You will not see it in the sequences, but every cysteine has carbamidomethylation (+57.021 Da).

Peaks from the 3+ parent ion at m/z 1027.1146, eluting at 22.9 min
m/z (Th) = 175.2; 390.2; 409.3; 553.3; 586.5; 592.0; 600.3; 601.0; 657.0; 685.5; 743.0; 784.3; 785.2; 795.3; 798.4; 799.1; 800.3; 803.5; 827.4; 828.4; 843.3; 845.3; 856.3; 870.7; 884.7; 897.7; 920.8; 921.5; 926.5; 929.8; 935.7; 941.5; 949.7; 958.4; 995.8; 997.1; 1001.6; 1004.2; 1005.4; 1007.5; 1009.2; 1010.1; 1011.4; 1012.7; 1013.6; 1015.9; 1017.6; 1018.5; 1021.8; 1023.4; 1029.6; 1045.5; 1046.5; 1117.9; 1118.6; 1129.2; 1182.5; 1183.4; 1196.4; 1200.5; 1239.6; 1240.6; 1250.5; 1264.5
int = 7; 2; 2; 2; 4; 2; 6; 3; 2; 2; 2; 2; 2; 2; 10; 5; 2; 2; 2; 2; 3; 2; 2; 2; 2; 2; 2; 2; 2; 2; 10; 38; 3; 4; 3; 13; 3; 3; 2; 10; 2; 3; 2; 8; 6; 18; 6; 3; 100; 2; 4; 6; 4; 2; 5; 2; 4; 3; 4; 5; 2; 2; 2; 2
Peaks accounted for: 175.2 [y(1)]; 390.2 [y(3)]; 600.3 [b(10)^2]; 685.5 [b(12)^2]; 795.3 [y(6)]; 798.4 [b(14)^2 or y(14)-H2O^2]; 845.3 [b(6)]; 935.7 [y(25)^3]; 958.4 [y(7)]; 1045.5 [y(8)]; 1046.5 [y(8) isotope]; 1239.6 [y(10)]; 1240.6 [y(10) isotope]
Suggested sequence: CDN[Ammonia-loss]CRRPGAELGPEGSTGHSYNQYSQR
Confidence in the match: 0.70
Observed mass: 3078.322 Da

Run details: Sample: Sus scrofa domesticus. Recorded for this sample: strain: Duroc; material: seminal plasma extracellular vesicles; method: nano-LC C18, Orbitrap Fusion Lumos, positive mode, data-dependent acquisition. Cleavage enzyme: trypsin. For these spectra the fragmentation method was HCD. Fragment masses are of low resolution, good to about 0.5 m/z.